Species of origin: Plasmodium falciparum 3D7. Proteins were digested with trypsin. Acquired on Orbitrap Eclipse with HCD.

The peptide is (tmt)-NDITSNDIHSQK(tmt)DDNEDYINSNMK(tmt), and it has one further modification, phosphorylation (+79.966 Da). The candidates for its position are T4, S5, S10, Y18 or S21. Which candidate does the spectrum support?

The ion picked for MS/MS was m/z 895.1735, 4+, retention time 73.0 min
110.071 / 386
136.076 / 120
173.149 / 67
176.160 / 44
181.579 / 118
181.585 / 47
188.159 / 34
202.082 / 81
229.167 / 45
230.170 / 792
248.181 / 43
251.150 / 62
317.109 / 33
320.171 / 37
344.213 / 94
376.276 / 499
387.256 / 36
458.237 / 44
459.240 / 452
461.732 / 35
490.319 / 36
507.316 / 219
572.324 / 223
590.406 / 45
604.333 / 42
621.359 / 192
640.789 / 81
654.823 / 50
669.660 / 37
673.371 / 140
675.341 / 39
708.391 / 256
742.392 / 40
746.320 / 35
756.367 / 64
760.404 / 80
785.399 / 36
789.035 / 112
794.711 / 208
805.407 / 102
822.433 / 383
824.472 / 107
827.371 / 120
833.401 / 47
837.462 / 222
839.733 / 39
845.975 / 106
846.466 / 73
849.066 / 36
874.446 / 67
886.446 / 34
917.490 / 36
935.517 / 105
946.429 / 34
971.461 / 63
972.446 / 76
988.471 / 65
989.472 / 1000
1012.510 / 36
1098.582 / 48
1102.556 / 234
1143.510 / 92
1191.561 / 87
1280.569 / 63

Agreement with b5 at 760.404, b7 at 989.472 and b8 at 1102.556 is found for S10 but not for S5. It is S10, and not T4, that fits b4 at 673.371, b7 at 989.472 and b8 at 1102.556. b16³⁺ at 789.035, b17³⁺ at 827.371 and y7 at 1098.582 can be matched with the modification on S10, but not with it on Y18. Localized to S10: (tmt)-NDITSNDIHS(ph)QK(tmt)DDNEDYINSNMK(tmt).

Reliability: 99%
Identified fragments:
| m/z | ion |
|---|---|
| 376.276 | y1 |
| 507.316 | y2 |
| 621.359 | y3 |
| 708.391 | y4 |
| 822.433 | y5 |
| 935.517 | y6 |
| 1098.582 | y7 |
| 344.213 | b1 |
| 459.240 | b2 |
| 572.324 | b3 |
| 673.371 | b4 |
| 760.404 | b5 |
| 874.446 | b6 |
| 989.472 | b7 |
| 1102.556 | b8 |
| 669.660 | b13³⁺ |
| 789.035 | b16³⁺ |
| 827.371 | b17³⁺ |
| 604.333 | y3-NH3 |
| 805.407 | y5-NH3 |
| 742.392 | b5-H2O |
| 971.461 | b7-H2O |
| 972.446 | b7-NH3 |
| 654.823 | b10-H3PO4²⁺ |
| 1012.510 | b14-H3PO4²⁺ |
| 1191.561 | b17-H3PO4²⁺ |
| 202.082 | internal SN |
| 251.150 | internal IH |
| 317.109 | internal SND |
| 110.071 | imm(H) |
| 136.076 | imm(Y) |
| 230.170 | tag ion |